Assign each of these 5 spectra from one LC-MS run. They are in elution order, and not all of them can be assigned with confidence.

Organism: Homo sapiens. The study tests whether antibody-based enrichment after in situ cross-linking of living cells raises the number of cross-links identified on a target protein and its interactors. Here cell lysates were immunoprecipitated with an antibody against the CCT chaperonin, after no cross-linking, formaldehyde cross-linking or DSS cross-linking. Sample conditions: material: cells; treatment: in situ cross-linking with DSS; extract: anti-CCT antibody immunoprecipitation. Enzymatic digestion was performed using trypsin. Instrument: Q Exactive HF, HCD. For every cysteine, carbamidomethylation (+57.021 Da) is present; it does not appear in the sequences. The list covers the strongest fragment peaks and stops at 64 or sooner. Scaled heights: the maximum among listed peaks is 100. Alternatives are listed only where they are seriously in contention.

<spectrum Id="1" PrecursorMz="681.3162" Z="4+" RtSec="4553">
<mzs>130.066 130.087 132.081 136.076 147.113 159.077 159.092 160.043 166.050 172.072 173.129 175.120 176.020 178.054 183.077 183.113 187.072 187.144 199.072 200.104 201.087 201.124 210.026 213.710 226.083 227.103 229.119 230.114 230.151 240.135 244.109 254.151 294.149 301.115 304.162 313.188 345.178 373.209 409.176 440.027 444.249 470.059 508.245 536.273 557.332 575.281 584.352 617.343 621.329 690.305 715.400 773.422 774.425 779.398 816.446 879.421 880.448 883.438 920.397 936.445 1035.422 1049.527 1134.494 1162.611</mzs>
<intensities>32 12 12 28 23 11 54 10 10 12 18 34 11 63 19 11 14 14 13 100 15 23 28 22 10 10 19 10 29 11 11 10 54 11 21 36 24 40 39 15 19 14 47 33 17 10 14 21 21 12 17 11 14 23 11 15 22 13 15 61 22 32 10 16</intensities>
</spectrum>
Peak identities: imm. W (159.092); y2 (294.149); y4 (508.245); internal-TGTL (373.209); y3 (409.176); y2-CH4SO (230.151); y3-CH4SO (345.178); y7 (779.398); y1 (147.113); y8 (880.448); y5 (621.329); y4-CH4SO (444.249); y7-CH4SO (715.400); y5-CH4SO (557.332); y1-NH3 (130.087); b2-NH3 (183.113); internal-NGE (301.115); y8-CH4SO (816.446)
Sequence: AKHTQENCETWGVNGETGTLVDM[Oxidation]K with an M+1 precursor (favoured, 80%); else AKHTQENCETWGVN[Deamidated]GETGTLVDM[Oxidation]K (outside chance, 10%)

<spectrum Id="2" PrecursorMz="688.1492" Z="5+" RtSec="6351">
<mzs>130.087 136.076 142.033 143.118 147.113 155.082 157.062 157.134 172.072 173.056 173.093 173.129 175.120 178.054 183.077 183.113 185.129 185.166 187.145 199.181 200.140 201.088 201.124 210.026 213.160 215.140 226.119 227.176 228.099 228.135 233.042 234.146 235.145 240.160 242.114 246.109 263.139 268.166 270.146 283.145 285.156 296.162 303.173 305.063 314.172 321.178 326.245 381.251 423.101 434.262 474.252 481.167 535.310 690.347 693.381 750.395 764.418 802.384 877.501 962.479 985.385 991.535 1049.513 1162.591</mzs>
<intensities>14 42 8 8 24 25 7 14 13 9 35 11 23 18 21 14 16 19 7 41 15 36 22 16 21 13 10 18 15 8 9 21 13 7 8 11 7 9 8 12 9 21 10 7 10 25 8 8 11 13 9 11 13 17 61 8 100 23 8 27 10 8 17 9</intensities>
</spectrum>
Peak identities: y8 (764.418); y7 (693.381); internal-LL-CO (199.181); b2 (201.088); a2 (173.093); b18-H2O^2 (962.479); y3 (321.178); y1 (147.113); internal-LS (201.124); b2-H2O (183.077); b3-H2O (296.162); y2 (234.146); internal-LL (227.176); internal-AL (185.129); internal-NI-CO (200.140); internal-SSA-H2O (228.099); internal-LS-H2O (183.113); internal-AL-CO (157.134); y1-NH3 (130.087); y5 (535.310); internal-TL (215.140); y4 (434.262); internal-LS-CO (173.129); internal-SSA (246.109); b3 (314.172); internal-NI (228.135); y9 (877.501); internal-TL-CO (187.145)
Sequence: EALLSSAVDHGSDEVKFRQDLM[Oxidation]NIAGTTLSSK with an M+1 precursor (favoured, 80%)

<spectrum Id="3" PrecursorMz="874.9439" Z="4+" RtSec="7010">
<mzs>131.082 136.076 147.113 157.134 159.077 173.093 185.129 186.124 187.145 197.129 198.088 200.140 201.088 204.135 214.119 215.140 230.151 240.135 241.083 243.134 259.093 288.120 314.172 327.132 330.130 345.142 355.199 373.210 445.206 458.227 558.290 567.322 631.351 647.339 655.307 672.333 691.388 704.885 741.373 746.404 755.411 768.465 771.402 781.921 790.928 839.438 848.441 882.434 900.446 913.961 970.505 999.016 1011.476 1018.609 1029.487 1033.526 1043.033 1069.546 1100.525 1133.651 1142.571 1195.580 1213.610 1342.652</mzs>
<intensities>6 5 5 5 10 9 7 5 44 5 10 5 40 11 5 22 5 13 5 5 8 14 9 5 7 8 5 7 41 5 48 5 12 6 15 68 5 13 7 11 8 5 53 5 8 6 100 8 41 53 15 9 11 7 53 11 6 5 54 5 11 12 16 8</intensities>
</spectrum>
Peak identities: b16^2 (848.441); y7 (672.333); y11 (1100.525); y8 (771.402); b17^2 (913.961); y10 (1029.487); y6 (558.290); a2 (187.145); y5 (445.206); y9 (900.446); internal-AE (201.088); b2 (215.140); y12 (1213.610); y7-NH3 (655.307); b18^2 (970.505); internal-TAD (288.120); b13^2 (704.885); b12^2 (631.351); y10-H2O (1011.476); y2 (204.135); b22^2 (1142.571); b20-H2O^2 (1033.526); b14-H2O^2 (746.404); internal-GT (159.077); internal-AEL (314.172); b19^2 (999.016); internal-TA (173.093); b14^2 (755.411); internal-EE (259.093); y9-H2O (882.434); y13 (1342.652); internal-GSAE (345.142); b15^2 (790.928); internal-AEE (330.130); b4 (373.210); internal-LA (185.129); b10 (1018.609); b16-H2O^2 (839.438); b18^3 (647.339); internal-GT-CO (131.082); b4-H2O (355.199); y1 (147.113); internal-EE-H2O (241.083); internal-EL (243.134); internal-LA-CO (157.134); b2-H2O (197.129); y2-H2O (186.124); b11^2 (567.322); b15-H2O^2 (781.921); b8 (768.465); internal-VN (214.119); internal-TK (230.151)
Sequence: TIGTKPVAHIDQFTADMLGSAELAEEVNLN[Ammonia-loss]GSGK (favoured, 70%)

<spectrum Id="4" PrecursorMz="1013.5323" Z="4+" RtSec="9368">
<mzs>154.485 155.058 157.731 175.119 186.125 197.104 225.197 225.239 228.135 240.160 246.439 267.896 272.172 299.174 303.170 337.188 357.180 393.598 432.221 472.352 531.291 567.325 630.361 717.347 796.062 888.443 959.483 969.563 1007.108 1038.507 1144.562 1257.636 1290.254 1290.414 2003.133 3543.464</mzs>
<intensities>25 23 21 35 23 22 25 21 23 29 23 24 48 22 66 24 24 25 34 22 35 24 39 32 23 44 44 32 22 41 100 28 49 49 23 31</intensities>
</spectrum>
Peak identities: y10 (1144.562); y7 (888.443); y8 (959.483); y5 (630.361); y4 (531.291); y1 (175.119); y3 (432.221); y11 (1257.636); internal-NLE (357.180); internal-LAN (299.174)
Sequence: RIAKASGATILSTLANLEGEETFEAAM[Oxidation]LGQAEEVVQER with an M+2 precursor (uncertain, 55%); else RIAKASGATILSTLAN[Deamidated]LEGEETFEAAM[Oxidation]LGQAEEVVQER with an M+1 precursor (outside chance, 5%)

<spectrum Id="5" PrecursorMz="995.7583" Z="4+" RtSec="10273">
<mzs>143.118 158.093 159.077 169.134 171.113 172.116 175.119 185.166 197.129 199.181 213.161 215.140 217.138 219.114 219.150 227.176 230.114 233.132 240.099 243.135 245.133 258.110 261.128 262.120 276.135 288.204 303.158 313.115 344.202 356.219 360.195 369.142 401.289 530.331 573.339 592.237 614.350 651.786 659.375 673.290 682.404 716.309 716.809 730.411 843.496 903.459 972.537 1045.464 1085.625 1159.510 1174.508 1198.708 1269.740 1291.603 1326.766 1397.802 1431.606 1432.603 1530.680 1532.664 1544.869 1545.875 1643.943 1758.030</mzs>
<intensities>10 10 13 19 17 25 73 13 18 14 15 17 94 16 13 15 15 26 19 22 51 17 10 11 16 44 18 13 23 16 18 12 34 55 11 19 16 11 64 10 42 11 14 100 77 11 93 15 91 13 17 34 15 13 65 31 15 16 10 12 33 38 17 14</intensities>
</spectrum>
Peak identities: y6 (730.411); a2 (217.138); y8 (972.537); y9 (1085.625); y7 (843.496); y1 (175.119); y12 (1326.766); y5 (659.375); y4 (530.331); b2 (245.133); y2 (288.204); y14+i (1545.875); y3 (401.289); y10 (1198.708); y14 (1544.869); y13 (1397.802); b3 (344.202); internal-LE (243.135); internal-QE-H2O (240.099); internal-QE (258.110); b10 (1174.508); y15 (1643.943); internal-LE-CO (215.140); internal-FA (219.114); internal-LLE (356.219); internal-FAG (276.135); b12+i (1432.603); internal-LL (227.176); y11 (1269.740); b9 (1045.464); b12 (1431.606); internal-IV (213.161); internal-QE-CO (230.114); b12^2+i (716.809); internal-LL-CO (199.181); internal-IV-CO (185.166); internal-AS (159.077); b12^2 (716.309); internal-NF (262.120); b11^2 (651.786); b13 (1530.680); y1-NH3 (158.093)
Sequence: MIVMASHM[Oxidation]QEQEVGDGTNFVLVFAGALLELAEELLR with an M+3 precursor (uncertain, 50%); else MIVM[Oxidation]ASHMQEQEVGDGTNFVLVFAGALLELAEELLR with an M+3 precursor (outside chance, 35%); else M[Oxidation]IVMASHMQEQEVGDGTNFVLVFAGALLELAEELLR with an M+3 precursor (outside chance, 10%)